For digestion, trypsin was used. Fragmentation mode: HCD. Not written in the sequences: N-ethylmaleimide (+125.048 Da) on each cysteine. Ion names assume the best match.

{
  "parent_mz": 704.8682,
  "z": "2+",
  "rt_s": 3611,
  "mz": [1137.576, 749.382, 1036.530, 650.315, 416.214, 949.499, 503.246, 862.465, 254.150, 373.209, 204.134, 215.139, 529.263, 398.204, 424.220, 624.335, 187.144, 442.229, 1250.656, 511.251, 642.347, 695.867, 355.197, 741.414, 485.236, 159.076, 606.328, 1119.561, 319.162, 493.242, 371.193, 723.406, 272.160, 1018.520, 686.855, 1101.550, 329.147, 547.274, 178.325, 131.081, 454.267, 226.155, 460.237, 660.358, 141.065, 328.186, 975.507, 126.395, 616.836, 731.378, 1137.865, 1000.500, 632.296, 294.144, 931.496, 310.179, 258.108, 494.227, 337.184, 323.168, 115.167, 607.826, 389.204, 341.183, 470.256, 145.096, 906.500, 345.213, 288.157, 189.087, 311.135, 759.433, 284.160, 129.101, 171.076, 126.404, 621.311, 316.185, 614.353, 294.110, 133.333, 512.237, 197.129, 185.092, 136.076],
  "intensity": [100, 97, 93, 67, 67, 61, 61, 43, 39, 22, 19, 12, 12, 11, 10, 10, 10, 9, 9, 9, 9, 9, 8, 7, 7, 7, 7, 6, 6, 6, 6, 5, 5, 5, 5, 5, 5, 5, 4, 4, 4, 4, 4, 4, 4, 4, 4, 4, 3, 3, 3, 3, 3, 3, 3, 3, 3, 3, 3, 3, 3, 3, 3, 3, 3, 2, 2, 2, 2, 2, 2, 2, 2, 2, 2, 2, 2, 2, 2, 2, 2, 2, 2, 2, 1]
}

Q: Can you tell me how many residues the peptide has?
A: 14 amino acid residues.

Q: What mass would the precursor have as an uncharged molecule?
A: Evaluating 2 × (m/z − 1.00728) gives 1407.722 Da.

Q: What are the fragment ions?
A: 129.101 -> y1-H2O; 131.081 -> a2; 141.065 -> b2-H2O; 159.076 -> b2; 171.076 -> int TS-H2O; 185.092 -> int SP; 187.144 -> int TI-CO; 189.087 -> int TS; 197.129 -> int TI-H2O; 204.134 -> y2; 215.139 -> int TI; 254.150 -> b3-H2O; 272.160 -> b3; 288.157 -> int SSI; 316.185 -> int TIT; 319.162 -> y3; 345.213 -> a4; 355.197 -> b4-H2O; 373.209 -> b4; 389.204 -> int ITSS; 398.204 -> y4-H2O; 416.214 -> y4; 442.229 -> b5-H2O; 460.237 -> b5; 485.236 -> y5-H2O; 503.246 -> y5; 529.263 -> b6-H2O; 547.274 -> b6; 616.836 -> y12-H2O^2; 642.347 -> b7-H2O; 650.315 -> y6; 660.358 -> b7; 695.867 -> precursor-H2O^2; 731.378 -> y7-H2O; 741.414 -> b8-H2O; 749.382 -> y7; 759.433 -> b8; 862.465 -> y8; 906.500 -> b9; 931.496 -> y9-H2O; 949.499 -> y9; 975.507 -> b10-H2O; 1018.520 -> y10-H2O; 1036.530 -> y10; 1119.561 -> y11-H2O; 1137.576 -> y11; 1250.656 -> y12

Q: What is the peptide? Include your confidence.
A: GTITSSIVFSPDGK [99%]